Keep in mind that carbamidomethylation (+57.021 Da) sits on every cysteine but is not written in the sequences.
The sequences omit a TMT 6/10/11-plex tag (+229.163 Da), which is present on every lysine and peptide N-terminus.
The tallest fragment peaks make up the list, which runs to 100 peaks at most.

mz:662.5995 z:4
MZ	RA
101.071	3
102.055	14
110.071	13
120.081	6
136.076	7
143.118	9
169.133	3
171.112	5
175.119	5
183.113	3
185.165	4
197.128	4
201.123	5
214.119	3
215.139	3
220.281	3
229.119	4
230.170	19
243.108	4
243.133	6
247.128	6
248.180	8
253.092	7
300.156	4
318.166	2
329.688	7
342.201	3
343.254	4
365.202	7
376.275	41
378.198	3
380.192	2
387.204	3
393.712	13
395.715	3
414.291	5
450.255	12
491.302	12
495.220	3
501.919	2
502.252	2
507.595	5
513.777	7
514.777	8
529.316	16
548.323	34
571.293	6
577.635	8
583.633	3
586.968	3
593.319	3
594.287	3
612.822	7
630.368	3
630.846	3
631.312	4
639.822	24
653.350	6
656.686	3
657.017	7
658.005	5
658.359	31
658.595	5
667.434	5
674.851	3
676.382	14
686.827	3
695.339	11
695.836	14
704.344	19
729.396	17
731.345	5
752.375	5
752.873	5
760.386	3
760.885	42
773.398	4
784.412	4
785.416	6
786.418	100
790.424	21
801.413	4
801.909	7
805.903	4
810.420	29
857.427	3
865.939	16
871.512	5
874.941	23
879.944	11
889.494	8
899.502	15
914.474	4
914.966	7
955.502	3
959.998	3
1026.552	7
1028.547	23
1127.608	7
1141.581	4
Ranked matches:
  LAN[+0.9840]EAGIEVIEHDHVNQGDK | 99%
Modifications: deamidation on N3
Intensity explained: 79%
Species: Oceanidesulfovibrio marinus
Labelled peaks: imm. Q = 101.07, imm. E = 102.06, imm. H = 110.07, internal GI-CO = 143.12, internal GI = 171.11, internal EV-CO = 201.12, internal VN = 214.12, internal IE-CO = 215.14, internal EV = 229.12, intact tag = 230.17, internal NQ = 243.11, internal IE = 243.13, internal HD = 253.09, internal GIE = 300.16, y4-H2O 2+ = 329.69, internal IEV = 342.20, b1 = 343.25, y1 = 376.28, internal IEH = 380.19, y5-NH3 2+ = 387.20, y5 2+ = 395.72, b2 = 414.29, y2 = 491.30, internal IEHD = 495.22, y11 3+ = 507.60, y7 2+ = 513.78, b3 = 529.32, y3 = 548.32, y8 2+ = 571.29, y13 3+ = 583.63, b14 3+ = 586.97, a4 = 630.37, y9-NH3 2+ = 631.31, y9 2+ = 639.82, b16 3+ = 658.01, b4 = 658.36, y4 = 676.38, y10-H2O 2+ = 695.34, y10-NH3 2+ = 695.84, y10 2+ = 704.34, b5 = 729.40, y11-NH3 2+ = 752.38, y11-NH3 2+ 13C = 752.87, y11 2+ = 760.89, y5-NH3 = 773.40, b6 = 786.42, y5 = 790.42, y12-H2O 2+ = 801.41, y12-NH3 2+ = 801.91, y12 2+ = 810.42, y13-H2O 2+ = 865.94, a7 = 871.51, y13 2+ = 874.94, b14 2+ = 879.94, y6 = 889.49, b7 = 899.50, y15 2+ = 960.00, y7 = 1026.55, b8 = 1028.55, b9 = 1127.61, y8 = 1141.58

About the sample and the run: Sample organism: Oceanidesulfovibrio marinus. Conditions of this sample: run type: fraction series; strain: CS1; material: cells. Protein cleavage by trypsin. Run on Q Exactive Plus, fragmented with HCD.